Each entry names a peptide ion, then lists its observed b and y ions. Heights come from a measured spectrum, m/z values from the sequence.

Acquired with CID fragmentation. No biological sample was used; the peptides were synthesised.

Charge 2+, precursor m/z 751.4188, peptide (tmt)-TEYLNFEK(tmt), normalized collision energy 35
331.218,260 b1 | 376.276,849 y1 | 460.260,999 b2
505.318,509 y2 | 623.324,809 b3 | 652.387,579 y3
736.408,669 b4 | 766.430,819 y4 | 850.451,569 b5
879.514,669 y5 | 997.519,360 b6 | 1042.577,929 y6
1126.562,829 b7 | 1171.620,460 y7

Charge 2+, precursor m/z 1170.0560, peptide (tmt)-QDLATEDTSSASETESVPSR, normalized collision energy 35
358.229,60 b1 | 359.204,110 y3 | 458.272,40 y4
473.256,609 b2 | 545.304,170 y5 | 586.340,260 b3
657.377,250 b4 | 674.347,50 y6 | 758.425,120 b5
775.394,210 y7 | 841.871,20 y16++ | 887.467,240 b6
904.437,70 y8 | 991.469,140 y9 | 1002.494,899 b7
1062.506,90 y10 | 1103.542,80 b8 | 1149.538,130 y11
1190.574,40 b9 | 1236.570,140 y12 | 1277.606,30 b10
1337.618,999 y13 | 1348.643,60 b11 | 1435.675,90 b12
1452.645,250 y14 | 1564.718,90 b13 | 1581.688,110 y15
1665.765,40 b14 | 1682.735,180 y16 | 1753.772,190 y17
1794.808,100 b15 | 1866.856,300 y18 | 1881.840,40 b16
1980.908,110 b17 | 1981.883,160 y19

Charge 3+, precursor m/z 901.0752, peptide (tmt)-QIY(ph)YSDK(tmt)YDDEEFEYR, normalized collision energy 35
338.182,250 y2 | 358.229,50 b1 | 467.225,10 y3
471.313,50 b2 | 614.293,140 y4 | 633.251,20 y9++
714.343,50 b3 | 718.865,70 b7++ | 743.336,90 y5
800.397,120 b8++ | 811.880,999 y10++ | 857.910,300 b9++
869.394,809 y11++ | 872.378,340 y6 | 877.406,60 b4
912.910,30 y12++ | 915.424,360 b10++ | 979.945,90 b11++
987.405,230 y7 | 994.442,30 y13++ | 1044.466,160 b12++
1079.465,390 b6 | 1102.432,40 y8 | 1115.956,90 y14++
1118.000,90 b13++ | 1172.498,110 y15++ | 1182.522,519 b14++
1264.053,110 b15++ | 1265.496,160 y9

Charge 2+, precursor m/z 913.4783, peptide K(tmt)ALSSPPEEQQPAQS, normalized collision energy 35
402.198,300 y4 | 429.302,30 b2 | 520.303,20 b8++
530.257,60 y5 | 542.386,80 b3 | 584.824,20 b9++
629.418,110 b4 | 648.854,40 b10++ | 658.315,60 y6
712.883,290 b11++ | 716.450,569 b5 | 761.409,180 b12++
787.358,70 y7 | 796.928,210 b13++ | 813.503,40 b6
860.957,819 b14++ | 1013.453,40 y9 | 1039.599,70 b8
1110.506,450 y10 | 1168.641,130 b9 | 1197.538,70 y11
1284.570,60 y12 | 1296.700,210 b10 | 1397.654,20 y13
1424.758,999 b11 | 1592.848,20 b13

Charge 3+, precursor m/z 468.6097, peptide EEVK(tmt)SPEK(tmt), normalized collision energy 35
188.642,10 y1++ | 253.163,20 y2++ | 259.092,50 b2
301.689,969 y3++ | 345.205,200 y4++ | 358.161,120 b3
376.276,270 y1 | 401.729,310 b5++ | 450.255,290 b6++
505.318,220 y2 | 514.777,70 b7++ | 523.834,549 y5++
573.368,160 y6++ | 602.371,999 y3 | 637.890,30 y7++
689.403,140 y4 | 715.419,40 b4 | 802.451,130 b5

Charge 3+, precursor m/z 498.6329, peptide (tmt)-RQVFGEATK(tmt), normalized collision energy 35
188.642,30 y1++ | 193.639,20 b1++ | 239.165,60 y2++
257.669,90 b2++ | 274.684,10 y3++ | 307.203,60 b3++
339.205,20 y4++ | 367.716,70 y5++ | 376.276,280 y1
380.737,180 b4++ | 386.271,110 b1 | 409.248,210 b5++
441.250,110 y6++ | 473.769,999 b6++ | 477.323,829 y2
490.784,30 y7++ | 509.288,140 b7++ | 514.330,40 b2
548.361,470 y3 | 554.814,689 y8++ | 559.811,120 b8++
613.398,170 b3 | 677.403,70 y4 | 734.425,230 y5
760.467,30 b4 | 817.488,30 b5 | 881.493,50 y6
946.531,50 b6 | 980.561,20 y7 | 1017.568,30 b7
1118.616,10 b8

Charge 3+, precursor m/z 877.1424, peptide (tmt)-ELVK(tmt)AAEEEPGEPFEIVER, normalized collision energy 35
359.213,60 b1 | 403.230,20 y3 | 445.243,20 y7++
464.815,80 b4++ | 472.297,50 b2 | 500.334,130 b5++
516.314,80 y4 | 535.852,150 b6++ | 571.365,50 b3
586.801,80 y10++ | 600.374,330 b7++ | 645.357,20 y5
651.322,60 y11++ | 664.895,420 b8++ | 715.844,210 y12++
729.416,999 b9++ | 777.943,90 b10++ | 780.365,20 y13++
792.425,40 y6 | 806.453,140 b11++ | 815.883,30 y14++
889.478,270 y7 | 919.501,20 b13++ | 928.623,20 b4
993.035,20 b14++ | 999.660,20 b5 | 1018.520,30 y8
1030.031,30 y16++ | 1057.557,140 b15++ | 1070.697,30 b6
1075.542,50 y9 | 1079.565,50 y17++ | 1114.099,40 b16++
1136.107,90 y18++ | 1163.633,30 b17++ | 1172.595,480 y10
1199.740,20 b7 | 1228.154,90 b18++ | 1301.637,70 y11
1328.783,30 b8 | 1430.680,50 y12 | 1457.825,80 b9
1559.722,30 y13 | 1630.760,10 y14 | 1701.797,10 y15
1740.942,20 b12

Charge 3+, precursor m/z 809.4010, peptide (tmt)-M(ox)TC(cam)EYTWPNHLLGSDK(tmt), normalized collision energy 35
376.276,375 y1 | 377.206,75 b1 | 491.303,75 y2
499.795,125 y7++ | 556.817,25 y8++ | 578.335,150 y3
605.343,225 y9++ | 635.356,724 y4 | 698.383,75 y10++
748.440,999 y5 | 767.327,125 b4 | 783.339,450 b10++
830.438,75 y12++ | 839.881,475 b11++ | 861.524,350 y6
896.423,425 b12++ | 924.934,100 b13++ | 930.390,75 b5
968.450,75 b14++ | 998.583,75 y7 | 1025.964,125 b15++
1031.438,150 b6 | 1112.626,50 y8 | 1209.679,150 y9
1217.517,275 b7 | 1428.613,75 b9

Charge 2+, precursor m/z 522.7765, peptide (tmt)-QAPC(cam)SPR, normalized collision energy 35
175.119,174 y1 | 272.172,174 y2 | 358.229,854 b1
359.204,203 y3 | 429.266,869 b2 | 526.319,14 b3
616.287,753 y5 | 686.349,347 b4 | 687.324,985 y6
773.381,999 b5 | 870.434,145 b6

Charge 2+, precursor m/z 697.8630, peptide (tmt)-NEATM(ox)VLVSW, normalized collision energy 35
205.097,50 y1 | 292.129,509 y2 | 344.213,20 b1
391.198,110 y3 | 473.256,20 b2 | 504.282,100 y4
544.293,60 b3 | 603.350,70 y5 | 645.341,40 b4
750.385,20 y6 | 792.376,50 b5 | 851.433,20 y7
891.444,180 b6 | 922.470,20 y8 | 1004.528,290 b7
1051.513,20 y9 | 1103.597,999 b8 | 1190.629,60 b9

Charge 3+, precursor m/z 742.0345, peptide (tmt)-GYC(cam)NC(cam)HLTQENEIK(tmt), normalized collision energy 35
287.192,20 b1 | 366.726,10 y4++ | 376.276,360 y1
431.248,10 y5++ | 450.255,70 b2 | 489.360,539 y2
495.277,40 y6++ | 511.213,999 b6++ | 545.801,40 y7++
567.755,709 b7++ | 602.343,100 y8++ | 610.286,180 b3
618.402,739 y3 | 670.872,140 y9++ | 682.308,350 b9++
724.329,340 b4 | 732.445,470 y4 | 746.829,110 b10++
803.851,350 b11++ | 807.909,20 y11++ | 861.488,450 y5
868.372,819 b12++ | 884.359,490 b5 | 887.924,20 y12++
924.914,380 b13++ | 969.456,20 y13++ | 989.547,340 y6
1021.418,250 b6 | 1090.594,639 y7 | 1134.502,90 b7
1203.678,130 y8 | 1235.550,50 b8 | 1340.737,10 y9

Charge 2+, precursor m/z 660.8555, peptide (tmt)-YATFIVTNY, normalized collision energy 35
296.124,155 y2 | 397.172,297 y3 | 464.271,36 b2
496.240,167 y4 | 565.318,36 b3 | 609.324,59 y5
712.387,143 b4 | 756.393,12 y6 | 825.471,630 b5
924.539,999 b6 | 1025.587,333 b7 | 1139.630,36 b8